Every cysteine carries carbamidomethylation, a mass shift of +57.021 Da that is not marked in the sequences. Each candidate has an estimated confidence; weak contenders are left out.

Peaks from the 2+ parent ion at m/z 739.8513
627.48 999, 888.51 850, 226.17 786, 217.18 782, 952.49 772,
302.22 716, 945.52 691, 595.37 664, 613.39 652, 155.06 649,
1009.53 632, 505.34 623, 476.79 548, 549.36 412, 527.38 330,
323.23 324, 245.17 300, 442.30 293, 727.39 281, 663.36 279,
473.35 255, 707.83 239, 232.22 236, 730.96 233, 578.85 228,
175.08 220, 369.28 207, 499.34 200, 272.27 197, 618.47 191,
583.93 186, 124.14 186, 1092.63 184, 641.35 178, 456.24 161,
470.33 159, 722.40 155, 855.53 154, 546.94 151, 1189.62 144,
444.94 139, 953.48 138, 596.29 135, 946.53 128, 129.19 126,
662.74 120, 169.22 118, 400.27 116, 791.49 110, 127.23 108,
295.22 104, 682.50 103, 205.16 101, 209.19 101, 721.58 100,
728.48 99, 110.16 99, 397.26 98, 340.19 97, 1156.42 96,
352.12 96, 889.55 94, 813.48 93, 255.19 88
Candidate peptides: {"(+26)-AGAPFGPGANPM(ox)HGR": "90%"}
Intensity explained: 60%
Cleavages seen: 11 of 14
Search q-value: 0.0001
Precursor neutral mass: 1477.688 Da
Peak assignments:
175.08  y1
232.22  y2
369.28  y3
613.39  y5
727.39  y6
855.53  y8
952.49  y9
476.79  y9++
1009.53  y10
505.34  y10++
578.85  y11++
627.48  y12++
155.06  b2
226.17  b3
323.23  b4
470.33  b5
527.38  b6
595.37  y5-H2O
663.36  b8-H2O
945.52  b11-H2O
1092.63  b12-H2O
127.23  a2
295.22  a4
442.30  a5
499.34  a6
730.96  precursor-H2O++
110.16  imm H
728.48  y6 isotope
953.48  y9 isotope

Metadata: Proteins were proteolysed with trypsin. The mass spectrometer was Orbitrap Fusion Lumos. Fragment m/z values are accurate only to about 0.5.